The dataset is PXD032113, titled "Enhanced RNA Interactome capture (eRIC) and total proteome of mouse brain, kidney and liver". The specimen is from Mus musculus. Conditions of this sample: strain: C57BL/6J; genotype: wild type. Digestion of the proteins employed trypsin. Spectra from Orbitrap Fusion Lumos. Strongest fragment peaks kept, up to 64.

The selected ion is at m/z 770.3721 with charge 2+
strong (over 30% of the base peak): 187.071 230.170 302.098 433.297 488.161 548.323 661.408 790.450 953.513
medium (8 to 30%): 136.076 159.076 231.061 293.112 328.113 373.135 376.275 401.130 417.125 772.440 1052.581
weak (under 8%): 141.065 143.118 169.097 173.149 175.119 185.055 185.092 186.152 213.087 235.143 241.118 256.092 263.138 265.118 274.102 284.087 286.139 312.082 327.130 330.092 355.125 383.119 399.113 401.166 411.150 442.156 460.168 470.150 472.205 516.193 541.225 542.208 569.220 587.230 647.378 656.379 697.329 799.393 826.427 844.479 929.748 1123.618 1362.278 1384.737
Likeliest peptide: DADDAVYELDGK(+229.16) [99%]
Chemical formula: C63[13C]4H103N14[15N]O26 | Monoisotopic mass: 1538.7303 Da | Precursor error: -0.4 ppm | Bonds covered: 10 of 11 | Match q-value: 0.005 | Neutral mass: 1538.730 Da
Identified fragments:
136.076 Imm-Y
159.076 a2
187.071 b2
230.170 tag ion
231.061 int. DD
235.143 int. VY-28
263.138 int. VY
265.118 int. YE-28
274.102 a3
284.087 b3-18
286.139 int. DAV
293.112 int. YE
302.098 b3
373.135 int. ADDA
376.275 y1
399.113 b4-18
401.166 int. DDAV
417.125 b4
433.297 y2
460.168 a5
470.150 b5-18
488.161 b5
548.323 y3
569.220 b6-18
587.230 b6
661.408 y4
772.440 y5-18
790.450 y5
953.513 y6
1052.581 y7
1123.618 y8